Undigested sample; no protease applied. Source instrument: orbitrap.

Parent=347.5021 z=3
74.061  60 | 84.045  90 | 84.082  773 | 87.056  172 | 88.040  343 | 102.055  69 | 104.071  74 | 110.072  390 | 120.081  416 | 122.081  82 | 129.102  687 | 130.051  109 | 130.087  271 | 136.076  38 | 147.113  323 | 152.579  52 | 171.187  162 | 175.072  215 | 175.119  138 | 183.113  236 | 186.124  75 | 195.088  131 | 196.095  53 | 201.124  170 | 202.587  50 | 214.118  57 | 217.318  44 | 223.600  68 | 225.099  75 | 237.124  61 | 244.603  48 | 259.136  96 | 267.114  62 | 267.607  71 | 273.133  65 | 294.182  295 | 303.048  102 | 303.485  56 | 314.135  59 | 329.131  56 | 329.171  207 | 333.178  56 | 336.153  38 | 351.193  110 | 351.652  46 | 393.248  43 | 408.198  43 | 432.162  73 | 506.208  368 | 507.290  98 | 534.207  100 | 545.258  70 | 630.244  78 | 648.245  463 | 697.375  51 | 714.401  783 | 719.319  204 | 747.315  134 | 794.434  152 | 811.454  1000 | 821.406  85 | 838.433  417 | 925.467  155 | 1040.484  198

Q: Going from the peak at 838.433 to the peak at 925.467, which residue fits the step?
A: A difference of 87.034 is observed; it matches serine (S), residue mass 87.032.

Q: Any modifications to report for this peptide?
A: No, none to report.

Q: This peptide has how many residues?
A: The peptide is 9 residues long.

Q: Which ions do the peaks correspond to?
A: 147.113 = y1 +K; 74.061 = y1^2+; 294.182 = y2 +F; 393.248 = y3 +V; 507.290 = y4 +N; 351.193 = y6^2+ +GH; 838.433 = y7 +H; 925.467 = y8 +S; 534.207 = b5; 267.607 = b5^2+; 648.245 = b6 +N; 747.315 = b7 +V; 129.102 = y1-H2O; 130.087 = y1-NH3; 821.406 = y7-NH3; 630.244 = b6-H2O; 88.040 = a1; 175.072 = a2; 506.208 = a5; 719.319 = a7; 408.198 = internal GHNV; 84.082 = imm(K-NH3); 87.056 = imm(N); 110.072 = imm(H); 120.081 = imm(F)

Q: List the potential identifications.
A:
* DSHGHNVFK (0.99)

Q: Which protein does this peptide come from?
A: DNA replication licensing factor MCM2 (MCM2, P49736), residues 208 to 216.

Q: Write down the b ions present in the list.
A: b5, b6 and b7.